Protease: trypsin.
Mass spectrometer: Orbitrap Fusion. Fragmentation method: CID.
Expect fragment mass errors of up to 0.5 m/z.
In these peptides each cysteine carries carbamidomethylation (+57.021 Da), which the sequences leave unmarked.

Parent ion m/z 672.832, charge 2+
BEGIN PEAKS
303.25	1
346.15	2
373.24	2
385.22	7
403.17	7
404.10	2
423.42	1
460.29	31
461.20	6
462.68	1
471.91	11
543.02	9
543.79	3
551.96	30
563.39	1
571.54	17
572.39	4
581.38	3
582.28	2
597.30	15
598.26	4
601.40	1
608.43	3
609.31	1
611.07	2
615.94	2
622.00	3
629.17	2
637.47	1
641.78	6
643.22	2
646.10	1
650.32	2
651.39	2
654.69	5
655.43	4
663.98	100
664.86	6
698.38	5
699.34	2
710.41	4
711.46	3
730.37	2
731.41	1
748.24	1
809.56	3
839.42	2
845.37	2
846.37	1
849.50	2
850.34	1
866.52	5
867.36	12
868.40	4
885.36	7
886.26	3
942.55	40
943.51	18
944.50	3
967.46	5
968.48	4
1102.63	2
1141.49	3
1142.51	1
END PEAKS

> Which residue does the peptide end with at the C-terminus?
Arginine [R].

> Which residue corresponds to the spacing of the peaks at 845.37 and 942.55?
The difference is 97.18, which corresponds to proline (P), residue mass 97.05.

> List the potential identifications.
ELCPFTHPSTR
Est. probability: 99%
Lower-ranked matches: -

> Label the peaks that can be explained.
385.22  b3-H2O
403.17  b3
404.10  b3 isotope
460.29  y4
461.20  y4 isotope
471.91  y8^2
543.02  y9-H2O^2
551.96  y9^2
597.30  y5
598.26  y5 isotope
608.43  y10^2
663.98  precursor-H2O^2
698.38  y6
699.34  y6 isotope
730.37  b6-H2O
845.37  y7
846.37  y7 isotope
867.36  b7-H2O
885.36  b7
886.26  b7 isotope
942.55  y8
943.51  y8 isotope
1102.63  y9

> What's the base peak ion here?
The peak at m/z 663.98 is the ion precursor-H2O^2, which here means the whole peptide after loss of water.

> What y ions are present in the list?
y4, y5, y6, y7, y8, y9 and y10.